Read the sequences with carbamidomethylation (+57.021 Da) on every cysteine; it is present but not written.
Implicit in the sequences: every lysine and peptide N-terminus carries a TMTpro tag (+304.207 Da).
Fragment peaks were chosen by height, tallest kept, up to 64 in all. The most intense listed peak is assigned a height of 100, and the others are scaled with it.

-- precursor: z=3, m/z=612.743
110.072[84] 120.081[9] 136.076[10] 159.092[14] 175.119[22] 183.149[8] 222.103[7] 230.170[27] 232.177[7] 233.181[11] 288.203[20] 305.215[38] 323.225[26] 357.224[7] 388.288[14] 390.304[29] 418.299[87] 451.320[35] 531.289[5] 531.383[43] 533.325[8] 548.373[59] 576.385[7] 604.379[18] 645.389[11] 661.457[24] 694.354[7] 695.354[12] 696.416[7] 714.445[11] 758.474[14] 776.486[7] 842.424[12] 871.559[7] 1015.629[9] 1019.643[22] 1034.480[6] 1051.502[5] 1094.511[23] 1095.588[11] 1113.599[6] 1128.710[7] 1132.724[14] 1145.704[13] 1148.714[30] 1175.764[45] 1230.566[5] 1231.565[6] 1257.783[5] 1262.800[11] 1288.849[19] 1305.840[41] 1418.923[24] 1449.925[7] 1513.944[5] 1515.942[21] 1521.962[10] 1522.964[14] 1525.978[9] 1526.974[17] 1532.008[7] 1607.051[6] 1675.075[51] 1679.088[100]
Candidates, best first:
- ILPKDLPK, high
PTMs: only the fixed ones; Elemental formula: C68[13C]21H153N13[15N]6O20; Cleavages seen: 6 of 7; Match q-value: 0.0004; From protein: Cytochrome b-c1 complex subunit 1, mitochondrial (LOC103055348, A0A9F2MWI5); Species: Python bivittatus; Precursor neutral mass: 1835.207 Da; Order not shown by the fragments: P3-K4
Explained peaks:
418.299	b1
548.373	y2
1175.764	b5
531.383	b2
1305.840	y6
305.215	tag ion
451.320	y1
390.304	a1
1418.923	y7
661.457	y3
1288.849	b6
758.474	y4-H2O
645.389	internal-PKD
776.486	y4

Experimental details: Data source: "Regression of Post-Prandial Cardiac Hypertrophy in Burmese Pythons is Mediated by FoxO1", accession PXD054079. The sample is from Python bivittatus. Experimental condition: material: heart ventricle tissue; mixed: pooled feeding timepoints (TMT multiplex). Protease for the digest: trypsin. MS instrument: Q Exactive HF-X. The software merged each recognised isotope cluster into one peak at charge 1.